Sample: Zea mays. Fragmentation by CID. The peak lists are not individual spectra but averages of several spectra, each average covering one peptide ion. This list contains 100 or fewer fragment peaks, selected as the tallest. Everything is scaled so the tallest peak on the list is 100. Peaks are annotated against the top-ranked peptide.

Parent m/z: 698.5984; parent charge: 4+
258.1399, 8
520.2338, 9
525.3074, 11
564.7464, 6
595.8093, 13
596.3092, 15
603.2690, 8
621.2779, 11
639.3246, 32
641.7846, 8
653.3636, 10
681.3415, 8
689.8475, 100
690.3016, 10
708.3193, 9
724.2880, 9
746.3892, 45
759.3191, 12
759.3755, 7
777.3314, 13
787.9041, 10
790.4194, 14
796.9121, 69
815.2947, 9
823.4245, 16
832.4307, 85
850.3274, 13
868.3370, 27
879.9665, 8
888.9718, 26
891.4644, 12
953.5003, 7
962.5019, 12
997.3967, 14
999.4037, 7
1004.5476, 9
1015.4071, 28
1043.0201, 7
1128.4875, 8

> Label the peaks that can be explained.
mz,ion
525.3074,y(4)
653.3636,y(5)
790.4194,y(6)
891.4644,y(7)
1004.5476,y(8)
595.8093,y(10)^2
639.3246,y(11)^2
689.8475,y(12)^2
746.3892,y(13)^2
796.9121,y(14)^2
832.4307,y(15)^2
888.9718,y(16)^2
962.5019,y(17)^2
258.1399,b(3)
520.2338,b(5)
621.2779,b(6)
868.3370,b(8)
1015.4071,b(9)
1128.4875,b(10)
681.3415,y(12)-17^2
787.9041,y(14)-18^2
823.4245,y(15)-18^2
879.9665,y(16)-18^2
953.5003,y(17)-18^2
603.2690,b(6)-18
690.3016,b(7)-18
850.3274,b(8)-18
997.3967,b(9)-18
596.3092,y(10)^2+i

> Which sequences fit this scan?
SLGFDTSC[Carbamidomethyl]FLATITSGELTHQHLQK
Estimated confidence: 99%
Could also be: n/a

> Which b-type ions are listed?
b3, b5, b6, b8, b9 and b10.

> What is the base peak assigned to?
The signal at m/z 689.8475 corresponds to y(12)^2, namely the last 12 residues (TSGELTHQHLQK), charge 2+.